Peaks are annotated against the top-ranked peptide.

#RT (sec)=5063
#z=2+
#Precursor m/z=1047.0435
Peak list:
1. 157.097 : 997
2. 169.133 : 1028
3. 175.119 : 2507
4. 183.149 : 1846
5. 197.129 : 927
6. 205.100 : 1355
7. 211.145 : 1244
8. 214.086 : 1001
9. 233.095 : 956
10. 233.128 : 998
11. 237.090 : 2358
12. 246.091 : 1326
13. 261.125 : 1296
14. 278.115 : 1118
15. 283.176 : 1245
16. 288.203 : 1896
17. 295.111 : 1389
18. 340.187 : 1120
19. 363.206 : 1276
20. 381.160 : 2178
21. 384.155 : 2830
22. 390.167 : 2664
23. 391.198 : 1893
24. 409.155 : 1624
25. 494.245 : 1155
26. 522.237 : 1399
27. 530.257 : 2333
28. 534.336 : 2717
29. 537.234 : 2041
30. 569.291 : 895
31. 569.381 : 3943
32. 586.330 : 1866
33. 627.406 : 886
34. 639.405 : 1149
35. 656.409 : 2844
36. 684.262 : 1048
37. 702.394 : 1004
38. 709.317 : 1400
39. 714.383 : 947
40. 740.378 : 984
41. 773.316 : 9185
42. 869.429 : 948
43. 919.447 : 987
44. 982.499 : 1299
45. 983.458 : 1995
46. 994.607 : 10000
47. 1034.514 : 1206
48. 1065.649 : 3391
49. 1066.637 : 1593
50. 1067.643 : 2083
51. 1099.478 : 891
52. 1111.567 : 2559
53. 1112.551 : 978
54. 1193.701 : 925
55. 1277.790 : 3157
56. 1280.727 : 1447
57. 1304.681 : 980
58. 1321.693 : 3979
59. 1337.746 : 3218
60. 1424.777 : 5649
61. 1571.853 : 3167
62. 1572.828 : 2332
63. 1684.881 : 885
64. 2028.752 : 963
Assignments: 175.119: y1 +R | 288.203: y2 +L | 569.381: y5 +PAL | 656.409: y6 +S | 994.607: y9 +PQL | 1065.649: y10 +A | 1193.701: y11 +Q | 1280.727: y12 +S | 1337.746: y13 +G | 1424.777: y14 +S | 1571.853: y15 +F | 246.091: b3 +MGG | 409.155: b4 +Y | 522.237: b5 +L | 1099.478: b11 | 381.160: a4 | 494.245: a5 | 278.115: internal-GGY | 391.198: internal-GGYL
Top candidate: MGGYLFSGSQAPQLSPALLR
Estimated probability: 0.99
Mods: none | Elemental formula: C94H149N25O27S | Bonds covered: 13 of 19 | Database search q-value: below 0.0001 | Species: Homo sapiens | Precursor neutral mass: 2092.072 Da | Residues the ladder does not order: M1-G3, P12-L14, P16-L18
Apparently also in the isolation window: TNGKEPELLEPIPYEFM[+15.9949]A (2+), giving 237.090: y2 | 530.257: b5 | 773.316: y6 | 983.458: y8 | 1111.567: b10 | 1321.693: b12

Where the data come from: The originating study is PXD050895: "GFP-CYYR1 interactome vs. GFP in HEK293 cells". Species: Homo sapiens. Experimental condition: strain: HEK293; material: cell lysate; extract: GFP-Trap affinity pull-down. enzyme=trypsin. Fragmentation by HCD; spectra measured on Q Exactive HF-X.